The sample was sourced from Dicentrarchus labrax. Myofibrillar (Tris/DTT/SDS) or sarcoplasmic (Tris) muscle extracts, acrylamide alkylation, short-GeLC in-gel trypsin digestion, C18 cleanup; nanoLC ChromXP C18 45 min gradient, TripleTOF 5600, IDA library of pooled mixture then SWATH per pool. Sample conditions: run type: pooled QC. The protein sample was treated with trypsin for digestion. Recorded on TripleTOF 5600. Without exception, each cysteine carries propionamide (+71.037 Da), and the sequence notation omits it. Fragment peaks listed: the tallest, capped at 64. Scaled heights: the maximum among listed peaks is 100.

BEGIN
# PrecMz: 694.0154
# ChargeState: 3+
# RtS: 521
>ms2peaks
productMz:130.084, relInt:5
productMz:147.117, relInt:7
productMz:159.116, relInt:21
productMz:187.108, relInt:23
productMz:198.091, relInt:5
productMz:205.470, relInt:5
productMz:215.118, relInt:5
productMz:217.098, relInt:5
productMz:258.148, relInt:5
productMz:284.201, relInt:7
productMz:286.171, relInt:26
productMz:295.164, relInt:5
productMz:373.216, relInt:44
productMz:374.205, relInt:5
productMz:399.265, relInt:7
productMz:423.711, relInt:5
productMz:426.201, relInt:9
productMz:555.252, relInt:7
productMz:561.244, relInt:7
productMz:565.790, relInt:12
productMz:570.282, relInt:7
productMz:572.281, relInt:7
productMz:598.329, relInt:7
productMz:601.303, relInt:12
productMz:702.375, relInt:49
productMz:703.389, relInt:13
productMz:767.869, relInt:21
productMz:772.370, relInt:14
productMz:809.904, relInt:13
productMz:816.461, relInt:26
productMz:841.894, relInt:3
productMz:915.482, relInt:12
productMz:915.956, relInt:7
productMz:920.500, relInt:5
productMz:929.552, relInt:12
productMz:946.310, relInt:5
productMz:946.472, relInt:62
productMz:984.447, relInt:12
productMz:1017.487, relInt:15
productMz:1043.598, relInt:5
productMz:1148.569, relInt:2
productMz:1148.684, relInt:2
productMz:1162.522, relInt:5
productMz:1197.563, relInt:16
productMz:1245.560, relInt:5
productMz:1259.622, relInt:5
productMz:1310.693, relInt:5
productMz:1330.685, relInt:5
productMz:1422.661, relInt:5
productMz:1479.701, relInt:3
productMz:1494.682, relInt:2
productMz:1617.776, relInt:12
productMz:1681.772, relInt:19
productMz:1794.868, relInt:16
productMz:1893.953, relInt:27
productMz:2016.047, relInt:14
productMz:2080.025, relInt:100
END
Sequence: SVVLM[+15.9949]SHLGRPDGNPMPEK - 0.99
Mods: oxidation on M5
Calculated monoisotopic mass: 2079.0241 Da
Error: +0.1 ppm
Share of listed intensity explained: 50%
Bond coverage: 9 of 18
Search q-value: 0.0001
From protein: Phosphoglycerate kinase (pgk1, A0A8C4IFY6)
Precursor neutral mass: 2079.024 Da
Residues whose order the peaks leave open: S1-V2, S6-L8, G9-R10, P11-D12, G13-N14, P15-M16, P17-K19
Assigned peaks: 373.22 is y3 | 601.30 is y5 | 772.37 is y7 | 984.45 is y9 | 1197.56 is y11 | 767.87 is y14²⁺ | 1681.77 is y15 | 1794.87 is y16 | 1893.95 is y17 | 187.11 is b2 | 286.17 is b3 | 399.27 is b4 | 130.08 is y1-NH3 | 258.15 is y2-H2O | 1617.78 is y15-CH4SO | 159.12 is a2 | 2080.03 is precursor